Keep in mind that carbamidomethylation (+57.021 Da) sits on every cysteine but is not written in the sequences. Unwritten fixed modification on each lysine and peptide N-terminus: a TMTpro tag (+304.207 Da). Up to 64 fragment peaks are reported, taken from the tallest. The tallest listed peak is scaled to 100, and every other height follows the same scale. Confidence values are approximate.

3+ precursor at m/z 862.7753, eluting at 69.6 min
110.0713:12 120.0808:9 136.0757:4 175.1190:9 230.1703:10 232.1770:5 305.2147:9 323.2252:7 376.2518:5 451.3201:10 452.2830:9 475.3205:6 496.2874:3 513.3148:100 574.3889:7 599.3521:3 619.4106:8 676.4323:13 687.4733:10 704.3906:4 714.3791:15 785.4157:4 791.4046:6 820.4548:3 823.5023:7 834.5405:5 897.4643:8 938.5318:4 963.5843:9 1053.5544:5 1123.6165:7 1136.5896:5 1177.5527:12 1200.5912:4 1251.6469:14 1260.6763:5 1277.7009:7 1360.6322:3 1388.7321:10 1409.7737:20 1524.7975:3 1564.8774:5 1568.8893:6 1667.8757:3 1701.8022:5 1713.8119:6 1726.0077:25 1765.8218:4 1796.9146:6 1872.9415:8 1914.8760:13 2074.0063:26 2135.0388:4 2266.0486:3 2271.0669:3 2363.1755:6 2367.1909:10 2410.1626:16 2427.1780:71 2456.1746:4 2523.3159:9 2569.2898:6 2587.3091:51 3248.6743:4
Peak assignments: {"y1+ +R": 175.12, "y5+": 513.31, "y7+ +YD": 791.40, "y10+ +GKE": 1409.77, "y11+ +D": 1524.80, "y14+ +ANY": 1872.94, "y16+ +FD": 2135.04, "b1+ +F": 452.28, "b2+ +F": 599.35, "b3+ +D": 714.38, "b4+ +A": 785.42, "b7+ +NYD": 1177.55, "b12+": 2074.01, "y5-NH3+": 496.29, "F immonium": 120.08, "Y immonium": 136.08, "cleaved tag": 305.21}
Plausible peptides: {"FFDANYDGKEYDPVAAR": "99%"}
PTMs: only the fixed ones | Molecular formula: C106[13C]14H174N24[15N]4O35 | Theoretical neutral mass: 2585.3047 Da | Precursor error: -0.3 ppm | Bonds covered: 9 of 16 | Source protein: Microtubule-associated protein RP/EB family member 1 (Mapre1, Q66HR2) | Position in protein: 114-130 | Taxon: Rattus norvegicus | Precursor neutral mass: 2585.304 Da

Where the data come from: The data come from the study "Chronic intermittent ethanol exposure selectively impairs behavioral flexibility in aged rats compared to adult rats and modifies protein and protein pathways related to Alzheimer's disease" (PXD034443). The material is from Rattus norvegicus. Recorded for this sample: material: hippocampus; time: aged (70 weeks old at start); tmt mix: ethanol gavage and water gavage rats; fraction: 3. Protease: trypsin. Instrument for these spectra: Q Exactive HF.